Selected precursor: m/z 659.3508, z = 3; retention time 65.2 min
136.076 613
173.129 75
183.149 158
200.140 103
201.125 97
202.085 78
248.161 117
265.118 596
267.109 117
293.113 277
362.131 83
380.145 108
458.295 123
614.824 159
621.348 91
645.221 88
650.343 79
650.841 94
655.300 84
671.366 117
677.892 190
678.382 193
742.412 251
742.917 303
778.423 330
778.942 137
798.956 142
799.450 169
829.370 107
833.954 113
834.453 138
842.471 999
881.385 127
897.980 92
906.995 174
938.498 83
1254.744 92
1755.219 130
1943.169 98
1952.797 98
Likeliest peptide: YESLELC[Carbamidomethyl]RPVLQQGRK, probability 90%
Mods: carbamidomethylation on C7
Elemental formula: C85H142N26O26S
Calculated mass: 1975.0309 Da
Mass error: -0.2 ppm
Intensity explained: 60%
Neutral mass: 1975.031 Da
Annotation:
| m/z | ion |
|---|---|
| 621.348 | y10^2 |
| 677.892 | y11^2 |
| 742.412 | y12^2 |
| 798.956 | y13^2 |
| 842.471 | y14^2 |
| 906.995 | y15^2 |
| 293.113 | b2 |
| 380.145 | b3 |
| 833.954 | y14-17^2 |
| 897.980 | y15-18^2 |
| 362.131 | b3-18 |
| 265.118 | a2 |
| 173.129 | internal SL-28 |
| 201.125 | internal SL |
| 136.076 | Y immonium |
| 742.917 | y12^2 M+1 |
| 834.453 | y14-17^2 M+1 |

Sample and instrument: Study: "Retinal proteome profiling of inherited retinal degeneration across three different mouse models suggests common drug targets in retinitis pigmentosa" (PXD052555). Taxon: Mus musculus. Recorded for this sample: material: retina; genotype: wild type; health: healthy; time: postnatal day 38; setting: dark rearing to postnatal day 28, then cyclic light rearing for 9 days; sex: male. Protein cleavage by trypsin. Spectra were recorded on Q Exactive using HCD fragmentation.